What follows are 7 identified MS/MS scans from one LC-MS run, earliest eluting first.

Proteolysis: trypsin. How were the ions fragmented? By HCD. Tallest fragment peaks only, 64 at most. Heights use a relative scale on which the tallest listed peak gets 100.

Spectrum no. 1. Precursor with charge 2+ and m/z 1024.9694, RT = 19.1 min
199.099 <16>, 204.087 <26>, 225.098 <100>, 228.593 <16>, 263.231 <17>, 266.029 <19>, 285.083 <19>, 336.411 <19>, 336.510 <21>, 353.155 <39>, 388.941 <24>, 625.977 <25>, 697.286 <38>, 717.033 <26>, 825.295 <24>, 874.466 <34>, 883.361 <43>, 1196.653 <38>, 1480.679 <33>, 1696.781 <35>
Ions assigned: y14 = 1480.679; y16 = 1696.781; b2 = 225.098; b3 = 353.155; b7 = 697.286; b9 = 883.361
Best hit: SHQSEGAGEQIQNNSFSTK (90%)
Formula: C83H129N27O34
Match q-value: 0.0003
Neutral mass: 2047.924 Da
Order not fixed by the main ion series: S1-H2, S4-E5, G6-A7, G8-E9, Q10-K19

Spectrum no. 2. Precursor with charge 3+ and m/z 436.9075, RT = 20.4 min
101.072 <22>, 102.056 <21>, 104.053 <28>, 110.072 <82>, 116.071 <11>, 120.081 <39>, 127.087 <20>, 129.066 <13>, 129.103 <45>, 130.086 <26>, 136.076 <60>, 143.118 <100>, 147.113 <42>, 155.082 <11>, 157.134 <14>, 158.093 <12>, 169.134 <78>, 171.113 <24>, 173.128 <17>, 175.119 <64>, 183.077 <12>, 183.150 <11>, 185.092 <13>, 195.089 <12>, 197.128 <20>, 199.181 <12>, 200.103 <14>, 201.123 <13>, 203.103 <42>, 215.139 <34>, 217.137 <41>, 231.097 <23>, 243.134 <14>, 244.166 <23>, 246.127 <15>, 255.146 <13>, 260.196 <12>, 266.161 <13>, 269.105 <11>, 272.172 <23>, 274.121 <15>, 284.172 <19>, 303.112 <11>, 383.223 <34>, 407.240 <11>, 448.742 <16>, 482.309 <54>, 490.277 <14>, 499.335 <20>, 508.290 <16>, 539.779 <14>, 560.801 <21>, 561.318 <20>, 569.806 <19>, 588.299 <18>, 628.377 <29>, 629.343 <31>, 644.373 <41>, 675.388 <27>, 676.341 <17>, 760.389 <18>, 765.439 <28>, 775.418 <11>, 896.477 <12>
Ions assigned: y1 = 147.113; y2 = 244.166; y4 = 499.335; y5 = 628.377; y6 = 765.439; y6(2+) = 383.223; y7 = 896.477; y7(2+) = 448.742; y9(2+) = 569.806; b2 = 171.113; y1-H2O = 129.103; y1-NH3 = 130.086; y4-NH3 = 482.309; y9-H2O(2+) = 560.801; a2 = 143.118; imm. E = 102.056; imm. M = 104.053; imm. H = 110.072
Best hit: AVELMHEVRPK (99%)
Formula: C57H97N17O16S
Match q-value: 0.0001
Neutral mass: 1307.701 Da
Order not fixed by the main ion series: A1-V2, E3-L4, V8-R9

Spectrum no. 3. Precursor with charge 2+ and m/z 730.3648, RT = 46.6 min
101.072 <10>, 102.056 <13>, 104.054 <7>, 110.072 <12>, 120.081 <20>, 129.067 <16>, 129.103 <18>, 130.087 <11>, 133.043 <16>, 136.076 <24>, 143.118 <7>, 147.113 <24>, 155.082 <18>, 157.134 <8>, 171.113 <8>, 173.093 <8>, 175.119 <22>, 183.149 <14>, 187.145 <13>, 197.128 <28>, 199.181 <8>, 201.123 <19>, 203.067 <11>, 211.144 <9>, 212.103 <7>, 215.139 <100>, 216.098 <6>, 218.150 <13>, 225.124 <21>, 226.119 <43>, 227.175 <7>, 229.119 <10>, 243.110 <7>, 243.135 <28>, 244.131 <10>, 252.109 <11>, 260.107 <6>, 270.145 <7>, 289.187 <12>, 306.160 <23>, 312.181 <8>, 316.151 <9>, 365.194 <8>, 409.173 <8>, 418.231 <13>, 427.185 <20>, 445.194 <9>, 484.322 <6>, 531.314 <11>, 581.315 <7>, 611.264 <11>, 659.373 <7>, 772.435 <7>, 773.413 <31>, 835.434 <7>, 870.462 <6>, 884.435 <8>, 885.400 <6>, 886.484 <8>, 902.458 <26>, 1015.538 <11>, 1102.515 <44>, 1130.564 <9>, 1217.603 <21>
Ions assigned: y1 = 147.113; y2 = 218.150; y3 = 289.187; y4 = 418.231; y5 = 531.314; y6 = 659.373; y7 = 773.413; y8 = 902.458; y9 = 1015.538; y10 = 1130.564; y11 = 1217.603; b2 = 243.135; b4 = 445.194; y1-H2O = 129.103; y1-NH3 = 130.087; y2-NH3 = 201.123; b2-H2O = 225.124; b4-H2O = 427.185; a1 = 102.056; a2 = 215.139; SD internal = 203.067; DL internal = 229.119; NQ internal = 243.110; ISD internal = 316.151; imm. Q = 101.072
Best hit: EISDLENQLEAAK (90%)
Formula: C61H102N16O25
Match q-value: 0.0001
Neutral mass: 1458.715 Da
Order not fixed by the main ion series: E1-I2

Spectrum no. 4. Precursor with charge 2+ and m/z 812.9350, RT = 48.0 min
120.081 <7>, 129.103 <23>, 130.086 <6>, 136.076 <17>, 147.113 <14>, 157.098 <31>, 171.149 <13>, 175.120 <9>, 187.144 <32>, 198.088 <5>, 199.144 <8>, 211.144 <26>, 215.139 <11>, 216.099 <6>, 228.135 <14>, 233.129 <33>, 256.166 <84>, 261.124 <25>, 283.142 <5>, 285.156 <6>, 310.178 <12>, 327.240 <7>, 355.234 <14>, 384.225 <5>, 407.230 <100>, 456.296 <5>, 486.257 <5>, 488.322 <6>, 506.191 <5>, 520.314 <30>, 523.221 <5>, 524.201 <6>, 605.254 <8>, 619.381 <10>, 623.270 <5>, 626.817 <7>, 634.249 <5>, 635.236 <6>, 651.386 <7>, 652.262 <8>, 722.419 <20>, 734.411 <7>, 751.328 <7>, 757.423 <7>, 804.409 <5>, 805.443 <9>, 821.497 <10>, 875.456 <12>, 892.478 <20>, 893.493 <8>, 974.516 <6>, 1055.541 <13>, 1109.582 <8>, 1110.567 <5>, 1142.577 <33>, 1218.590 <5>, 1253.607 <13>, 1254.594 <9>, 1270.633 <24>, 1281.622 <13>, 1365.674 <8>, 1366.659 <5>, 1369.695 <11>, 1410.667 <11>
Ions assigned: y1 = 147.113; y2 = 310.178; y3 = 407.230; y4 = 520.314; y5 = 619.381; y6 = 734.411; y7 = 805.443; y8 = 892.478; y9 = 1055.541; y10 = 1142.577; y11 = 1270.633; y12 = 1369.695; b2 = 157.098; b3 = 256.166; b4 = 355.234; y1-NH3 = 130.086; y8-NH3 = 875.456; y11-NH3 = 1253.607; y11-H2O(2+) = 626.817; a2 = 129.103; a4 = 327.240; VV-CO internal = 171.149; QS-H2O internal = 198.088; VV internal = 199.144; LP internal = 211.144; QS internal = 216.099; VQ internal = 228.135; PY-CO internal = 233.129; PY internal = 261.124; imm. Y = 136.076
Best hit: GVVVQSYSADVLPYK (99%)
Formula: C75H117N17O23
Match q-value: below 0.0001
Neutral mass: 1623.855 Da
Order not fixed by the main ion series: G1-V2

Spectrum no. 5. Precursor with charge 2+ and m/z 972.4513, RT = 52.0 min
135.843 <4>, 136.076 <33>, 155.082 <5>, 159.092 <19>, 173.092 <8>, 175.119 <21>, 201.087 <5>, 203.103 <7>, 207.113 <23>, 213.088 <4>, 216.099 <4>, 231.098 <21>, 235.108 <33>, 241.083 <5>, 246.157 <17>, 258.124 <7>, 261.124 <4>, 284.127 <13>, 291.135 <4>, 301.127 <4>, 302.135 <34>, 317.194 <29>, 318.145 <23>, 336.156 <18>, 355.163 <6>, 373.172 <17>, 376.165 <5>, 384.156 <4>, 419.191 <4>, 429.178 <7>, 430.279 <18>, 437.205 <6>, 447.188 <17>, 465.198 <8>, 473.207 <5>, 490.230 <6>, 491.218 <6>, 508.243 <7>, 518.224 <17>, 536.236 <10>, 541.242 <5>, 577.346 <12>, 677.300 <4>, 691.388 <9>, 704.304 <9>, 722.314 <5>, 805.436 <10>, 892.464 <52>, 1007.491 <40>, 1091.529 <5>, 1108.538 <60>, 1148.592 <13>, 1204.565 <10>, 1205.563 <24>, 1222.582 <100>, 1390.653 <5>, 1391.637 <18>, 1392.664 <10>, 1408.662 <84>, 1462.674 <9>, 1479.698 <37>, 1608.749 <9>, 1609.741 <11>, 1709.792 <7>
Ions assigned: y1 = 175.119; y2 = 246.157; y3 = 317.194; y4 = 430.279; y5 = 577.346; y6 = 691.388; y7 = 805.436; y8 = 892.464; y9 = 1007.491; y10 = 1108.538; y11 = 1222.582; y12 = 1408.662; y13 = 1479.698; y14 = 1608.749; y15 = 1709.792; b2 = 235.108; b3 = 336.156; b4 = 465.198; b5 = 536.236; b6 = 722.314; y11-H2O = 1204.565; y11-NH3 = 1205.563; y12-H2O = 1390.653; y12-NH3 = 1391.637; y13-NH3 = 1462.674; b3-H2O = 318.145; b4-H2O = 447.188; b5-H2O = 518.224; b6-H2O = 704.304; a2 = 207.113; a4 = 437.205; a5 = 508.243; AT-H2O internal = 155.082; AT internal = 173.092; EA internal = 201.087; TE-CO internal = 203.103; TE-H2O internal = 213.088; NT internal = 216.099; TE internal = 231.098; AW internal = 258.124; ATE-H2O internal = 284.127; ATE internal = 302.135; ATEA internal = 373.172; imm. Y = 136.076; imm. W = 159.092; y14 iso1 = 1609.741
Best hit: YATEAWNTDSNNFLAAR (99%)
Formula: C85H122N24O29
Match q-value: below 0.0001
Neutral mass: 1942.888 Da
Order not fixed by the main ion series: Y1-A2

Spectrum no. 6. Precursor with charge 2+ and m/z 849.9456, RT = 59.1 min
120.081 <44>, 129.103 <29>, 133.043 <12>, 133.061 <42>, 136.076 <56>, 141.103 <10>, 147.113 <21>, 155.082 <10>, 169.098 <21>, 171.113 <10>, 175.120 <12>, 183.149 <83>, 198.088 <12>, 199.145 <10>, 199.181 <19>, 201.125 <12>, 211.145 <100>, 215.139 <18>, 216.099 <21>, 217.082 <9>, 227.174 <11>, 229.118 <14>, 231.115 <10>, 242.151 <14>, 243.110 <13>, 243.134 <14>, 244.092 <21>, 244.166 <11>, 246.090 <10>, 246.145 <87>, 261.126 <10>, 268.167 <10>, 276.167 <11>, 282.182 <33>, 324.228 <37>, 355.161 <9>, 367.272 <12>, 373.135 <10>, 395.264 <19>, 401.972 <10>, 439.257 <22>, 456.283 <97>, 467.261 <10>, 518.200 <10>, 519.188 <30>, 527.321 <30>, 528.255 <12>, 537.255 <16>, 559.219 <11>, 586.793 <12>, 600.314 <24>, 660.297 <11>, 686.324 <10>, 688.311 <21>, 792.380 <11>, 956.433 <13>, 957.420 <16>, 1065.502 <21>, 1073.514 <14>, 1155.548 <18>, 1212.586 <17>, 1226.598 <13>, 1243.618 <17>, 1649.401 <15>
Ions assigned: y1 = 133.061; y2 = 246.145; y4 = 456.283; y5 = 527.321; b5 = 518.200; b7 = 688.311; b11 = 1073.514; b13 = 1243.618; y2-NH3 = 229.118; y4-NH3 = 439.257; b10-H2O = 956.433; b10-NH3 = 957.420; b12-NH3 = 1155.548; b13-NH3 = 1226.598; a2 = 129.103; GLA internal = 242.151; VAP internal = 268.167; API internal = 282.182; PII internal = 324.228; APII internal = 395.264; imm. C(cam) = 133.043
Best hit: GVNSC(cam)GLANTVVAPIIN (90%)
Formula: C72H123N21O24S
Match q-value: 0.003
Neutral mass: 1697.877 Da
Order not fixed by the main ion series: G1-C5, G6-L7, A8-V11, P14-I15

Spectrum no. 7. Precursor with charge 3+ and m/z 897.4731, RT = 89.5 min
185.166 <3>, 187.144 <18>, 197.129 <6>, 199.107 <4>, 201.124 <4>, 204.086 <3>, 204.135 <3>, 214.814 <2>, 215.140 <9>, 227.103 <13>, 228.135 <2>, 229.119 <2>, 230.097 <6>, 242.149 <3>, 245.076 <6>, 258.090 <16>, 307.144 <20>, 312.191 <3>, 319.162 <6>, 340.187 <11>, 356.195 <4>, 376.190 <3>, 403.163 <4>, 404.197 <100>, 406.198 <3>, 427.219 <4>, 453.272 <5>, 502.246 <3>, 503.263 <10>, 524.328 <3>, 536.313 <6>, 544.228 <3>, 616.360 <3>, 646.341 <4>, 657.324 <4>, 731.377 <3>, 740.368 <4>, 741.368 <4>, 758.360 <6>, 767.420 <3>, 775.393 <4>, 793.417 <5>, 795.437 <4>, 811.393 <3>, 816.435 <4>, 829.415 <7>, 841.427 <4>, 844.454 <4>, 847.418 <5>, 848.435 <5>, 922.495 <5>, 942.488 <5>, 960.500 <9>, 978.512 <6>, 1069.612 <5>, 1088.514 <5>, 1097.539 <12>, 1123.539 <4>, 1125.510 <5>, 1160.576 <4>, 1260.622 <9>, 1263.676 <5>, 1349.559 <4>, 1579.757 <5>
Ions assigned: y2 = 307.144; y3 = 404.197; y4 = 503.263; y5 = 616.360; y6 = 731.377; y7 = 844.454; y9 = 1088.514; y11 = 1260.622; b2 = 215.140; b9 = 978.512; y15-NH3(2+) = 848.435; b2-H2O = 197.129; b4-H2O = 427.219; b8-H2O = 847.418; b9-H2O = 960.500; a2 = 187.144; PE-CO internal = 199.107; LD-CO internal = 201.124; PE internal = 227.103; LD internal = 229.119; PC(cam)-CO internal = 230.097; DE internal = 245.076; PC(cam) internal = 258.090; TLP internal = 312.191; LPE internal = 340.187; LPEI internal = 453.272
Best hit: LTETFATTLPEIITADELDLVPC(cam)K (90%)
Formula: C120H196N26O41S
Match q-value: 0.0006
Neutral mass: 2689.397 Da
Order not fixed by the main ion series: L1-T2, E3-L9, P10-I13, T14-A15, D16-E17, C23-K24